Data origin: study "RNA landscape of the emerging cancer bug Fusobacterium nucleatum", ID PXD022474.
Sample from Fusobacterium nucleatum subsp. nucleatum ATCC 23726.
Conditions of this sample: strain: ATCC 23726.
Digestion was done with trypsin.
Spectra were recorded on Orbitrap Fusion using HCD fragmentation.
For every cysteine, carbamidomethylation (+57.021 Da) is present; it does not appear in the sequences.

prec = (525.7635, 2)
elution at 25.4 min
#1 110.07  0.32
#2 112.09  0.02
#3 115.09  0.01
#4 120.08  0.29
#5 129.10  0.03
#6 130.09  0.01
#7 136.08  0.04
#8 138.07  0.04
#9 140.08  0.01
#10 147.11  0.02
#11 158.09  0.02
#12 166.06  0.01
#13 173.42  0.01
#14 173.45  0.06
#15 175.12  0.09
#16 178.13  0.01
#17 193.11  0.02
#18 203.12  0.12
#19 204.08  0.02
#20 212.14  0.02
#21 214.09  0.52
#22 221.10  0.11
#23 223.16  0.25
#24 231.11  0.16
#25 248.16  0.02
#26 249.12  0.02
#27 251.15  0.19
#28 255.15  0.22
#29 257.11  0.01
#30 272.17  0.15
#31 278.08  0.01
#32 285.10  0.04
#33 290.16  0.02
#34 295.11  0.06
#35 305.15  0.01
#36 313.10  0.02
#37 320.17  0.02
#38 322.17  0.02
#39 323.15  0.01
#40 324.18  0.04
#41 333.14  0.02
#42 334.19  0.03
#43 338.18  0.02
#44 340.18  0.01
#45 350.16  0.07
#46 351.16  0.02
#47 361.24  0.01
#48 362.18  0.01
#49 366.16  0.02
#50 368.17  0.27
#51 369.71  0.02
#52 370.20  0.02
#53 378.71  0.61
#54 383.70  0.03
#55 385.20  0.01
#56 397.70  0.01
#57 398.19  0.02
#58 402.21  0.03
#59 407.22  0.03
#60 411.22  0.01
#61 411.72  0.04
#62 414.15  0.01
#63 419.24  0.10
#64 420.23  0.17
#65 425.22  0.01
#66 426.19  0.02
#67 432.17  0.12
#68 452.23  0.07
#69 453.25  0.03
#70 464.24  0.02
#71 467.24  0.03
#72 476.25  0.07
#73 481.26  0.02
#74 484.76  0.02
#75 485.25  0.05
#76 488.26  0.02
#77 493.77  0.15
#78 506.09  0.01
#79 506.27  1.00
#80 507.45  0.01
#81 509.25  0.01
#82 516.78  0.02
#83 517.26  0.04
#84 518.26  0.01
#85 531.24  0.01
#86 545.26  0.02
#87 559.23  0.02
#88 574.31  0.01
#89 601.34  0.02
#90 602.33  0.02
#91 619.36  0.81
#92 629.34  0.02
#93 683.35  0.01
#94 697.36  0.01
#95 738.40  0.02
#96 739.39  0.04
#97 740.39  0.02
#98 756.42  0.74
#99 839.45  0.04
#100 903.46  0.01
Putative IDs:
#1 FM[Oxidation]HISFPR | very high, 99%
Share of listed intensity explained: 76%
Backbone bonds with an ion: 7 of 7
Fragment assignments: 175.12 [y1 +R] | 272.17 [y2 +P] | 419.24 [y3 +F] | 506.27 [y4 +S] | 619.36 [y5 +I] | 756.42 [y6 +H] | 378.71 [y6²⁺] | 903.46 [y7 +M[Oxidation]] | 452.23 [y7²⁺] | 295.11 [b2 +FM[Oxidation]] | 432.17 [b3 +H] | 545.26 [b4 +I] | 158.09 [y1-NH3] | 255.15 [y2-NH3] | 402.21 [y3-NH3] | 488.26 [y4-H2O] | 601.34 [y5-H2O] | 602.33 [y5-NH3] | 738.40 [y6-H2O] | 739.39 [y6-NH3] | 369.71 [y6-H2O²⁺] | 370.20 [y6-NH3²⁺] | 420.23 [y7-CH4SO²⁺] | 231.11 [b2-CH4SO] | 368.17 [b3-CH4SO] | 481.26 [b4-CH4SO] | 517.26 [a4] | 493.77 [p-CH4SO²⁺] | 223.16 [int HI-CO] | 251.15 [int HI] | 257.11 [int M[Oxidation]H-CO] | 285.10 [int M[Oxidation]H] | 320.17 [int HIS-H2O] | 338.18 [int HIS] | 398.19 [int M[Oxidation]HI] | 485.25 [int HISF] | 110.07 [imm H] | 112.09 [imm R-NH3] | 120.08 [imm F]